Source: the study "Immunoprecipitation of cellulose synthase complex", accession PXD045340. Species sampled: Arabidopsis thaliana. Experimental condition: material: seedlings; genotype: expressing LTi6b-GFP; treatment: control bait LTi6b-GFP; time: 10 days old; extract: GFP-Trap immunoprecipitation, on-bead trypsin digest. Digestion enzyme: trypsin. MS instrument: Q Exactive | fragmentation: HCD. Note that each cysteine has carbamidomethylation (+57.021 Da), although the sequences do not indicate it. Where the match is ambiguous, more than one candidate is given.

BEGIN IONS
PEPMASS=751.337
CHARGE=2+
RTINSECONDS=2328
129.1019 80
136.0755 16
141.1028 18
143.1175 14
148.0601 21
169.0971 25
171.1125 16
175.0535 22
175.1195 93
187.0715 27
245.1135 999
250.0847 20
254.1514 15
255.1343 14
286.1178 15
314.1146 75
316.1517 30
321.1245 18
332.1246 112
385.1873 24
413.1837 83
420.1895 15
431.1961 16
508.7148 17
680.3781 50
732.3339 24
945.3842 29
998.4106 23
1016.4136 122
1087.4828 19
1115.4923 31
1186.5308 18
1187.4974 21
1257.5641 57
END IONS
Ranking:
#1 KDGEEGEEAAVAAPE (probable, 90%)
Modifications: none; Bonds covered: 6 of 14; Source protein: Small ribosomal subunit protein eS8z (RPS8A, Q93VG5); Organism: Arabidopsis thaliana; Neutral mass: 1500.659 Da; Termini: one end was not made by the enzyme; Order not fixed by the main ion series: K1-A9
Matched peaks:
  141.1028 internal AP-CO
  143.1175 internal AV-CO
  148.0601 y1
  169.0971 internal AP
  171.1125 internal AV
  187.0715 internal GE
  245.1135 y2
  316.1517 y3
  508.7148 b10^2+
  945.3842 b9
  998.4106 b10-H2O
  1016.4136 b10
  1115.4923 b11
  1186.5308 b12
  1257.5641 b13